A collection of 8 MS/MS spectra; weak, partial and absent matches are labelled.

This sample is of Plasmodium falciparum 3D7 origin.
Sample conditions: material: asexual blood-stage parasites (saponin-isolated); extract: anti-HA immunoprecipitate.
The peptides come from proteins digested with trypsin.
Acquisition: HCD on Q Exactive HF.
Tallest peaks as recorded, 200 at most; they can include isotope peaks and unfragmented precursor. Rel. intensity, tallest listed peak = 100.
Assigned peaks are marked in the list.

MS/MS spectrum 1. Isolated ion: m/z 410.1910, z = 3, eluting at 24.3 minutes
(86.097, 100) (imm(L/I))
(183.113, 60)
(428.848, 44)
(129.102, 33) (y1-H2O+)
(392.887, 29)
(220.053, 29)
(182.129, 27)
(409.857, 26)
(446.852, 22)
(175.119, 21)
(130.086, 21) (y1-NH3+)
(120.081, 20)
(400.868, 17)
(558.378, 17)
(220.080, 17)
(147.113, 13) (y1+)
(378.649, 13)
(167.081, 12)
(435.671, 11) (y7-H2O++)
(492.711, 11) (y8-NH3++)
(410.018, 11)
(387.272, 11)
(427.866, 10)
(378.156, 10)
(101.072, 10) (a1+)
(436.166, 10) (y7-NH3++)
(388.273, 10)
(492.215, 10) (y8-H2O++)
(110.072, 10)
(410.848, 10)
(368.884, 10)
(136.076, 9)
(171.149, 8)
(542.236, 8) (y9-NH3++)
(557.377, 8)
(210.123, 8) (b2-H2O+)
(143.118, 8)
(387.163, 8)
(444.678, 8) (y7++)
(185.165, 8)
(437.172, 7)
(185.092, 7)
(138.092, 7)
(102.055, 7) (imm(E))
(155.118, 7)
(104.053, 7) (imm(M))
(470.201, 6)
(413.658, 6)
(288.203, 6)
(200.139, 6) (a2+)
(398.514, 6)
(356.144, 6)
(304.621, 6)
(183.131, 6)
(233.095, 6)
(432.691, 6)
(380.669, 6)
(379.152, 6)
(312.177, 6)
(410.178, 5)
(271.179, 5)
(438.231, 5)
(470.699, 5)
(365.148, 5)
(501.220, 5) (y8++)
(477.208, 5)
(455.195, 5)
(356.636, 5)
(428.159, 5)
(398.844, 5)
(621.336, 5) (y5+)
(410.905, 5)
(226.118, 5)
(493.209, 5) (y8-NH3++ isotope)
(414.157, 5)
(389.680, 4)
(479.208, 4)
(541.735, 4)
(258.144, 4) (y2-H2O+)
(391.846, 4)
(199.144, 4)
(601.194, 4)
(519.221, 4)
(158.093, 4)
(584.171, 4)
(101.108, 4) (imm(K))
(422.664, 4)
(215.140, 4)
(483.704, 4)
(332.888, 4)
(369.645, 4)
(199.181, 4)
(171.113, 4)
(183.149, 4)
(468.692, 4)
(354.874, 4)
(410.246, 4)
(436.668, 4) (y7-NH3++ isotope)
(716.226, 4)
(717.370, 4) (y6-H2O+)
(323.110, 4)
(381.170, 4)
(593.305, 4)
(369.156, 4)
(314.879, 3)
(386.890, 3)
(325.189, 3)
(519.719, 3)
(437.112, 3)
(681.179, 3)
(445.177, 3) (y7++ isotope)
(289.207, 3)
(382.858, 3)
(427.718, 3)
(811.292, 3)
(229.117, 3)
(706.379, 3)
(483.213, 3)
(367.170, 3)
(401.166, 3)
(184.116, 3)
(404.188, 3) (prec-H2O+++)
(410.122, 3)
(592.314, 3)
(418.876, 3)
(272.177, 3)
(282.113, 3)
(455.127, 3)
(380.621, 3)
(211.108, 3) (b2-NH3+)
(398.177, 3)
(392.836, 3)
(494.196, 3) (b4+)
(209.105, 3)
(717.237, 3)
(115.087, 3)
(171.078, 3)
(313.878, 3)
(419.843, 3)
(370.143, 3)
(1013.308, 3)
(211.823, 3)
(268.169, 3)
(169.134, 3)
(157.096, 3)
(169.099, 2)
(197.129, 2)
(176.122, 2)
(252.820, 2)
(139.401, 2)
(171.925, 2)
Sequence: QVLDNLTMEK, carrying a calcium ion in place of two protons (+37.947 Da) at an undetermined site
Certainty: long shot

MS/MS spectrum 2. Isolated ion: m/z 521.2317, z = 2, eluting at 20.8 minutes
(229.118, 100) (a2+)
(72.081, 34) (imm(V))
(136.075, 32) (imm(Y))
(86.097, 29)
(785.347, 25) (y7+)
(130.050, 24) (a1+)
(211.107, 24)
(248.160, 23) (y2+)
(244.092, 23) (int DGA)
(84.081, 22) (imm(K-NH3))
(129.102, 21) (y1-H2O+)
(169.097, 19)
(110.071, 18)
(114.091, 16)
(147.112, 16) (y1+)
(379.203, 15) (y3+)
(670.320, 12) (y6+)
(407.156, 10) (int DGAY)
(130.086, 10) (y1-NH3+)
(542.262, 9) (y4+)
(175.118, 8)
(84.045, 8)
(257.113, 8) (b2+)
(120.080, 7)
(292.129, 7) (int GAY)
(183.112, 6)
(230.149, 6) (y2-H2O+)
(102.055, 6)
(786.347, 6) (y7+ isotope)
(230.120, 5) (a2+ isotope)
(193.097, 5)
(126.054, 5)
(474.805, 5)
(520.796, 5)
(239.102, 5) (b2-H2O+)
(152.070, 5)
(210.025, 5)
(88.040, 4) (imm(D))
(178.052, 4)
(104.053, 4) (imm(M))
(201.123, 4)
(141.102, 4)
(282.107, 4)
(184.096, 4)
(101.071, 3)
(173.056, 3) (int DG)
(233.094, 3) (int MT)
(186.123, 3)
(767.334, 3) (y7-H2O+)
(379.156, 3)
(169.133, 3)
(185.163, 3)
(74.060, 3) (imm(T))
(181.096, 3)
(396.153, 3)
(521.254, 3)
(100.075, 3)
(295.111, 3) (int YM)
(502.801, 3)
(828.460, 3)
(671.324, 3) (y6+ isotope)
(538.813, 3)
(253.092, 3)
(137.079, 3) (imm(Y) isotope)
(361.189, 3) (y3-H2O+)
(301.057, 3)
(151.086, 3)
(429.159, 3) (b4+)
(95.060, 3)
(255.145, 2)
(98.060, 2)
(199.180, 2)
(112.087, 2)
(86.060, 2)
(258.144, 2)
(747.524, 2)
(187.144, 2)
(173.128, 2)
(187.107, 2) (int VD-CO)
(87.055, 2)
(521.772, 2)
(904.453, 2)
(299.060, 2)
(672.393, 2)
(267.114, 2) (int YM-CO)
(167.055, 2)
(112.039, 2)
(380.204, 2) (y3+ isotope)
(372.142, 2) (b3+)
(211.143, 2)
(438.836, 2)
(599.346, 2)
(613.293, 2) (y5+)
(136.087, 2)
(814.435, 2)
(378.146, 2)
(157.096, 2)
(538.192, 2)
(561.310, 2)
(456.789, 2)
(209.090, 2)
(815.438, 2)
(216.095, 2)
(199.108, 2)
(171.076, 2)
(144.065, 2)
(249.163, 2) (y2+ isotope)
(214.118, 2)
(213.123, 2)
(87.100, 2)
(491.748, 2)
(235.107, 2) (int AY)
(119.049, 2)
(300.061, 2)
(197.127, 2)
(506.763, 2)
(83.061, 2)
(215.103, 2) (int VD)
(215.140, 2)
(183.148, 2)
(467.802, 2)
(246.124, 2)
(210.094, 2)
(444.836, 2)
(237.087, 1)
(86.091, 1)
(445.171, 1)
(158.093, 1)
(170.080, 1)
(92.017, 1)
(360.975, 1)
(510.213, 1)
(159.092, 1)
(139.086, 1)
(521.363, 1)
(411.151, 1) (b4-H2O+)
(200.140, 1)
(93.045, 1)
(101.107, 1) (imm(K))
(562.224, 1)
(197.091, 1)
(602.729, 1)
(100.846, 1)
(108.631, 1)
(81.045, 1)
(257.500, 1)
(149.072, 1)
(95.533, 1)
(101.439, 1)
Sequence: (ac)-DVDGAYMTK
Certainty: likely

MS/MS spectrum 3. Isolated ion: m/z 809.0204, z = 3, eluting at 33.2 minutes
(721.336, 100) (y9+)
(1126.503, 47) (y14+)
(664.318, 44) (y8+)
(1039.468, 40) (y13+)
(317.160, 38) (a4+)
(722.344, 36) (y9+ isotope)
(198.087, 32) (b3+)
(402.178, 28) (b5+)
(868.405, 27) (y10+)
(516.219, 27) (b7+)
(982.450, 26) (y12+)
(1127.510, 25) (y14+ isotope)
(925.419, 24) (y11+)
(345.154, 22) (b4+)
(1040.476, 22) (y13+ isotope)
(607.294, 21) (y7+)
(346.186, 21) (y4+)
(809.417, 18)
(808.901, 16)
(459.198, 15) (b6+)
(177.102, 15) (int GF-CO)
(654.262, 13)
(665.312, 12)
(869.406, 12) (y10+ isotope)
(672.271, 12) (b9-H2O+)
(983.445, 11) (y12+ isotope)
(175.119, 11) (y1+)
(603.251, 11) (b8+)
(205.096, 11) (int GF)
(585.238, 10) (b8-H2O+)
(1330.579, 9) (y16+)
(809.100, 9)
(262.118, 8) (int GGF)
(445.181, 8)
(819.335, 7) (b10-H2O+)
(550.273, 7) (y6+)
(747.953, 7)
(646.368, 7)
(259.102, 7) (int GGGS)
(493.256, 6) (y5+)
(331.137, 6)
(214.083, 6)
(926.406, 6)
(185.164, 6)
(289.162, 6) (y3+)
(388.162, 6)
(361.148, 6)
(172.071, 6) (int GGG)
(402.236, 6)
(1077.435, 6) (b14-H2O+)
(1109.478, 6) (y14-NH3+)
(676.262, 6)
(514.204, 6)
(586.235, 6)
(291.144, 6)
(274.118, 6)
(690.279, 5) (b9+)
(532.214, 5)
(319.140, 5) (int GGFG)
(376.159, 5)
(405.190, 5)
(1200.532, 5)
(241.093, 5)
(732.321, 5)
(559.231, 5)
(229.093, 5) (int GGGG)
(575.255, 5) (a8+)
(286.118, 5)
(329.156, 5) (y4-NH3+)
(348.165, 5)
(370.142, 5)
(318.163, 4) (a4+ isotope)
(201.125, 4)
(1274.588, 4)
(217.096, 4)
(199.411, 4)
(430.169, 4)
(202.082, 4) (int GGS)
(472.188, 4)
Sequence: (+26)-GGGFGGGSSFGGGSGFSGGGFGGGGFGGGR
Certainty: very likely

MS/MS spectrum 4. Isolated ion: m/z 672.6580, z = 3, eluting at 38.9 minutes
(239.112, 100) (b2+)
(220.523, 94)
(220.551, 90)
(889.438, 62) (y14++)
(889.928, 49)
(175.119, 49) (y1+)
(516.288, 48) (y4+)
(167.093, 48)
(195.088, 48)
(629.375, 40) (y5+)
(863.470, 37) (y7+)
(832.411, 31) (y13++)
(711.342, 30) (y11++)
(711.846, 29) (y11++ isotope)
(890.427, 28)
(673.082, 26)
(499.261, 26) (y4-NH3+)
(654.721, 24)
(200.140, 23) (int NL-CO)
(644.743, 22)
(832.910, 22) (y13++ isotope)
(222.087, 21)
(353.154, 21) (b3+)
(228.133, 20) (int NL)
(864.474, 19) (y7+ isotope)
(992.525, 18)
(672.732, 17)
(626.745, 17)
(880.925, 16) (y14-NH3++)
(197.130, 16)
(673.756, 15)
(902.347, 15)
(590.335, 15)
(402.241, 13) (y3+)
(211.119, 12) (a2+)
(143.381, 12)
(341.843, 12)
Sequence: THNLEPYFESFINNLR plus a sodium ion in place of a proton (+21.982 Da), site not determined
Certainty: very likely

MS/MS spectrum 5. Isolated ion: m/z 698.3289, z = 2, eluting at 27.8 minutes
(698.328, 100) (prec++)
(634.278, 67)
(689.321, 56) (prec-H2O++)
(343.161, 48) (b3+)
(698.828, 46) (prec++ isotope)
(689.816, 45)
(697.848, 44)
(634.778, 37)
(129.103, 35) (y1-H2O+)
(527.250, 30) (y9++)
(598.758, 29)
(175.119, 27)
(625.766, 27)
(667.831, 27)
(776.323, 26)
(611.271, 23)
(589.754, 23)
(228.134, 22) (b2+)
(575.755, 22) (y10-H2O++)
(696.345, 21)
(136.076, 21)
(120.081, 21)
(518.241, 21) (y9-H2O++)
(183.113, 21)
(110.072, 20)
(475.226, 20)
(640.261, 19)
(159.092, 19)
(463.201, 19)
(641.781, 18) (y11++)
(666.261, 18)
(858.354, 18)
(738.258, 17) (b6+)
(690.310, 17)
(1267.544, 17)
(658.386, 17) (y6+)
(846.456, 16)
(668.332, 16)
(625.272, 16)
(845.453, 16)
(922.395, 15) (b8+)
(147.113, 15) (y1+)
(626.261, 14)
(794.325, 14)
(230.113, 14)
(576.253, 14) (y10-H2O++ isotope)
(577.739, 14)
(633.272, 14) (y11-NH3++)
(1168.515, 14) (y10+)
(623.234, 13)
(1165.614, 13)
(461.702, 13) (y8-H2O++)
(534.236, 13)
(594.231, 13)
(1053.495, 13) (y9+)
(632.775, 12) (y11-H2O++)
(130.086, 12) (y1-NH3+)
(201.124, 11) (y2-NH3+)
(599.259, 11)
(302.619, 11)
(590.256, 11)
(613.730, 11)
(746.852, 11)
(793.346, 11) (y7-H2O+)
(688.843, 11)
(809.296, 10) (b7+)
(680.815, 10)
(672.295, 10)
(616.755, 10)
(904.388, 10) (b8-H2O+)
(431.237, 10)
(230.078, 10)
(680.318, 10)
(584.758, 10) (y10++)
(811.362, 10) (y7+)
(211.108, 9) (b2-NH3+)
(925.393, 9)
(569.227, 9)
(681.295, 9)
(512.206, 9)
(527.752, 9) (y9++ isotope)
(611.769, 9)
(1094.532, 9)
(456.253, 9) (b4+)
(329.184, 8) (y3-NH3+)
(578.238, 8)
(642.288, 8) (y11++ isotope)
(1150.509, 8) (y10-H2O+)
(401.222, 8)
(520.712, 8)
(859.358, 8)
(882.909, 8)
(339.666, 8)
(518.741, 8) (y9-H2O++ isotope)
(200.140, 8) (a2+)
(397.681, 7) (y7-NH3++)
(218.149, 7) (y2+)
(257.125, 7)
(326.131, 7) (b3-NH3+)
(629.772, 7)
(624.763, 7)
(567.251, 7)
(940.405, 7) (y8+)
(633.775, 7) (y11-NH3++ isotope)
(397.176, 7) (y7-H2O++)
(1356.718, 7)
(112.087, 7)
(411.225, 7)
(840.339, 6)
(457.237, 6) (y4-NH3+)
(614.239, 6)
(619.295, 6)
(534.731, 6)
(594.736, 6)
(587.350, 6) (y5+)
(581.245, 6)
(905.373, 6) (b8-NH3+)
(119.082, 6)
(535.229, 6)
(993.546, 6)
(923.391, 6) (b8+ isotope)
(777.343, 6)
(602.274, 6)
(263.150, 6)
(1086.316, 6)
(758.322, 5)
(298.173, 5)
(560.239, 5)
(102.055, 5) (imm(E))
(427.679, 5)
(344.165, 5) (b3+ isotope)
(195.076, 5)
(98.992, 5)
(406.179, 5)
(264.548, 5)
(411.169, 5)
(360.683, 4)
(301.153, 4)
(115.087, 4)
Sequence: LNDLEDALQQAK with a potassium ion in place of a proton (+37.956 Da) (unlocalised)
Certainty: very likely

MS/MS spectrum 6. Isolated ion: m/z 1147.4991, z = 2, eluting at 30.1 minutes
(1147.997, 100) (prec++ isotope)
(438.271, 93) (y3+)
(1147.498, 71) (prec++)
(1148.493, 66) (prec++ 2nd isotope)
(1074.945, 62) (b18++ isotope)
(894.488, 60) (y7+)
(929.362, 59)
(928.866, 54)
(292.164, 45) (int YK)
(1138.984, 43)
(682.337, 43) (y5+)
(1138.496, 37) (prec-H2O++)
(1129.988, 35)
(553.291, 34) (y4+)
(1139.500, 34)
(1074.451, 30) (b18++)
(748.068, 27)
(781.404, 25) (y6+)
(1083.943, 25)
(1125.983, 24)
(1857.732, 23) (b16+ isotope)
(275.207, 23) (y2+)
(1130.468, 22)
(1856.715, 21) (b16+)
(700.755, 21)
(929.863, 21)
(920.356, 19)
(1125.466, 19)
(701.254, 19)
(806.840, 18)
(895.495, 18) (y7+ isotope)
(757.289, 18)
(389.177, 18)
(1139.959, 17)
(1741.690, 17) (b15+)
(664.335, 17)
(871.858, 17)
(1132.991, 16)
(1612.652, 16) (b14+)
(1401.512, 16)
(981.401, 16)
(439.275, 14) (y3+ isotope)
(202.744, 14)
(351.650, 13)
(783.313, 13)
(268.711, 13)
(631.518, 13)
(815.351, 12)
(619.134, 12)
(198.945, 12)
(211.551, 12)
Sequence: TSQNSELNNMQDLVEDYKK and a calcium ion in place of two protons (+37.947 Da), position not fixed by the fragments
Certainty: toss-up

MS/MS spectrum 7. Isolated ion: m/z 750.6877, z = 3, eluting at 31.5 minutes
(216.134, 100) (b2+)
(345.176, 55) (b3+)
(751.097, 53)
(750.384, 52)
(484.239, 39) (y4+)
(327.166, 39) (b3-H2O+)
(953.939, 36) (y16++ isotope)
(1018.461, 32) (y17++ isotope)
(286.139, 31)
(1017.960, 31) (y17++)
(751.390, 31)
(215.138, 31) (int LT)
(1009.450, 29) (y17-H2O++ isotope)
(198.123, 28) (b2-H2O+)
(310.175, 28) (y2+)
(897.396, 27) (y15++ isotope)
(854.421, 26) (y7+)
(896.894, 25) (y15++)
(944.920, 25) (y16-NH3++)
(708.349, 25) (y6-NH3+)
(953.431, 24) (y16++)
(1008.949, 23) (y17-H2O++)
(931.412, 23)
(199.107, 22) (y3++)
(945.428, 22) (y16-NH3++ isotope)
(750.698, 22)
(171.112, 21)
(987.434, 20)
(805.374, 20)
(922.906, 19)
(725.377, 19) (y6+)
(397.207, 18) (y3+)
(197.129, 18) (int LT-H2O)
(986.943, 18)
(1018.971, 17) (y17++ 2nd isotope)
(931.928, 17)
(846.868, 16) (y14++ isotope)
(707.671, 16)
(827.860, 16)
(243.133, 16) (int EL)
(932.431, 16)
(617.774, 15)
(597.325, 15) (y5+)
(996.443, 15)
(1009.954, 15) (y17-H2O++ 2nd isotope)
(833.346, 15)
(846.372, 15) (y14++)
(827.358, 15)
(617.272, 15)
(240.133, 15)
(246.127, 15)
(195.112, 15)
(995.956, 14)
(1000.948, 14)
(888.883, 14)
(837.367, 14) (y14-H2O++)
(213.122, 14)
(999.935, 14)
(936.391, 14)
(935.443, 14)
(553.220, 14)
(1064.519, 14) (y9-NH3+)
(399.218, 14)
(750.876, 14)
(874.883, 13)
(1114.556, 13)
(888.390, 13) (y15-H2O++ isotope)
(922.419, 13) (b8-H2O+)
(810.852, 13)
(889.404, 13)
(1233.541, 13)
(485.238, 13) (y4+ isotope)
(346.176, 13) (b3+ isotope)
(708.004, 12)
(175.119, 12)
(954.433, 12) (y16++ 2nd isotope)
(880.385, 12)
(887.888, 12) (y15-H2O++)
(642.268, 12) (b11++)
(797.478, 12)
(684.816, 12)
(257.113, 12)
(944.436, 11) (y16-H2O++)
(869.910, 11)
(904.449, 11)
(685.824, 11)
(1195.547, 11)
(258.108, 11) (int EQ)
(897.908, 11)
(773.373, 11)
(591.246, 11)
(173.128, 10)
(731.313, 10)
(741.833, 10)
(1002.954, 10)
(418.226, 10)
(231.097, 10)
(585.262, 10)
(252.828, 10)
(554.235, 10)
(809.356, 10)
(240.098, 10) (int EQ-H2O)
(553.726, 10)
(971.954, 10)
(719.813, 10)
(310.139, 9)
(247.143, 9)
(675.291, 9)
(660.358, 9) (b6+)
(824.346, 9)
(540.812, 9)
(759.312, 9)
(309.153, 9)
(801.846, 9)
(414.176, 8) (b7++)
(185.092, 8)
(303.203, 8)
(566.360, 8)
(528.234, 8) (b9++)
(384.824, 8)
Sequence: SKELTTEIDNNIEQISSYK, carrying a calcium ion in place of two protons (+37.947 Da) at an undetermined site
Certainty: very likely

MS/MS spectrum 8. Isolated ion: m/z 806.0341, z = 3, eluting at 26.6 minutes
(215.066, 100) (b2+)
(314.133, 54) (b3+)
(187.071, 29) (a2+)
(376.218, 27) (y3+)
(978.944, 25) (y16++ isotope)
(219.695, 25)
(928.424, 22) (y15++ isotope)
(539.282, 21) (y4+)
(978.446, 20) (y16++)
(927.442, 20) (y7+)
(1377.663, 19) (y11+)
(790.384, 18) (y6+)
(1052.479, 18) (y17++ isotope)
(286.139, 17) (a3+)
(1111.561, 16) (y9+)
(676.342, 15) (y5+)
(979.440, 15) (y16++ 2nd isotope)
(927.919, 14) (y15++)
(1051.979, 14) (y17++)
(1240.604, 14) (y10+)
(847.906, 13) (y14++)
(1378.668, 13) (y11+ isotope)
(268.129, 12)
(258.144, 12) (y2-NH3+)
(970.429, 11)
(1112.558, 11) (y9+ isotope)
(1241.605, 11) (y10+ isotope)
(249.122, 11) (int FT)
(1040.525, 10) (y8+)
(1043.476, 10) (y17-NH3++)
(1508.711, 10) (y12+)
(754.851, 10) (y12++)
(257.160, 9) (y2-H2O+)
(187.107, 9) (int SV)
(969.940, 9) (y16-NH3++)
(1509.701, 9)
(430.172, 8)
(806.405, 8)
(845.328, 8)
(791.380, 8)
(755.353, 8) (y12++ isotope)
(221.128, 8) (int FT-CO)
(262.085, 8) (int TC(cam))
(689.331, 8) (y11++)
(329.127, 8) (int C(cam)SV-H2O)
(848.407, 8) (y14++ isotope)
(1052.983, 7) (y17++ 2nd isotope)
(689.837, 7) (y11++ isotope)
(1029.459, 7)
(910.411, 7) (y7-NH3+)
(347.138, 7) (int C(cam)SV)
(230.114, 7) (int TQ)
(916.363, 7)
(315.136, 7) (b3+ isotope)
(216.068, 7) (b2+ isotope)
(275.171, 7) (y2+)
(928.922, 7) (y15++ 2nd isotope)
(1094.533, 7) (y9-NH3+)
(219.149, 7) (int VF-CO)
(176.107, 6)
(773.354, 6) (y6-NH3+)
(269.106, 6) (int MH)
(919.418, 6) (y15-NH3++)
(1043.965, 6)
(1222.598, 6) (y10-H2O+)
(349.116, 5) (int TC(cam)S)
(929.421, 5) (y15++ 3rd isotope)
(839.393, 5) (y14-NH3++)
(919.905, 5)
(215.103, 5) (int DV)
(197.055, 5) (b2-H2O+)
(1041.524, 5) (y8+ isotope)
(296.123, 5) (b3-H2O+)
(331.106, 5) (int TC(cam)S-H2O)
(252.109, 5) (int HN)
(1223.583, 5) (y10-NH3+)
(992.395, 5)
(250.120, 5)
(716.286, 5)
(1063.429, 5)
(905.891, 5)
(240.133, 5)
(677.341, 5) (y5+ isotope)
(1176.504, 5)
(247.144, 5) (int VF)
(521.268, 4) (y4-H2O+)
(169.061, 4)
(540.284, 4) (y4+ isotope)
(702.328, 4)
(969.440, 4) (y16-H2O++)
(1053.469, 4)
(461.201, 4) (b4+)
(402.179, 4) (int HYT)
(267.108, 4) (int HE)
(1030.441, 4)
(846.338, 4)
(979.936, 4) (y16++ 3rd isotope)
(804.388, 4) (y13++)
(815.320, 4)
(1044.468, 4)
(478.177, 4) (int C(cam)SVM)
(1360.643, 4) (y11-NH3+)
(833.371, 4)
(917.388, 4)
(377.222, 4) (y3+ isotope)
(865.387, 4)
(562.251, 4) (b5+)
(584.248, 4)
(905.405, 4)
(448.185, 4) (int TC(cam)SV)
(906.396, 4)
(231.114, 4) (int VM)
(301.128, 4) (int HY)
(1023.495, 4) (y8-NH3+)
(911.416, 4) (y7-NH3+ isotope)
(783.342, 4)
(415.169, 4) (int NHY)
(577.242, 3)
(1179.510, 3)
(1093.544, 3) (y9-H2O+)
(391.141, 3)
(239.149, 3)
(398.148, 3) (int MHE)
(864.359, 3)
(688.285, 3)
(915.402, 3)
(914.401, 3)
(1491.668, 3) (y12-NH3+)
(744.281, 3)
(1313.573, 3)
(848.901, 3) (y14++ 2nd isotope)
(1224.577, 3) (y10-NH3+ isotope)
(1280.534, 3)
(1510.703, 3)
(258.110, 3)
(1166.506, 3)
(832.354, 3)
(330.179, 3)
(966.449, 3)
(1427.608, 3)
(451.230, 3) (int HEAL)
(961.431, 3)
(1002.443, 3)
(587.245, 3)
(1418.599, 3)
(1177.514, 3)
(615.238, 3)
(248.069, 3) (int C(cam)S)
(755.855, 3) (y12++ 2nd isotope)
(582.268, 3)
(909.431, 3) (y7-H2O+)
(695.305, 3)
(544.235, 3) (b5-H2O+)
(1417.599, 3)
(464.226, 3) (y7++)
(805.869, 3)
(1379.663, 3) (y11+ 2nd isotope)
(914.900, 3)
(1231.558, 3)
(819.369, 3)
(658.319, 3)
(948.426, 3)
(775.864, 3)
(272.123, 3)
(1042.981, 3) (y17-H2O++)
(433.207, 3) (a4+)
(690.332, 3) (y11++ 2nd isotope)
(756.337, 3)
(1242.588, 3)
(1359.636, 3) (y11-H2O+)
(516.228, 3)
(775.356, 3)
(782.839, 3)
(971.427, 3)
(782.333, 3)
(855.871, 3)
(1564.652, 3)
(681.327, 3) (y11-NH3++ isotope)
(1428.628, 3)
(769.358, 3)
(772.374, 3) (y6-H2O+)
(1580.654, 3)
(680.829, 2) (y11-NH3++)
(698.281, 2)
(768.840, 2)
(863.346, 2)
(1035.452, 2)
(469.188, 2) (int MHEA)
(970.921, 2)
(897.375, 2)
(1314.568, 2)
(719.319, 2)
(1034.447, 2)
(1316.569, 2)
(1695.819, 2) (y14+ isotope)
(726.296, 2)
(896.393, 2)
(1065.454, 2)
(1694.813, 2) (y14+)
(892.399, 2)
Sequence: (ac)-GDVFTC(cam)SVMHEALHNHYTQK
Certainty: very likely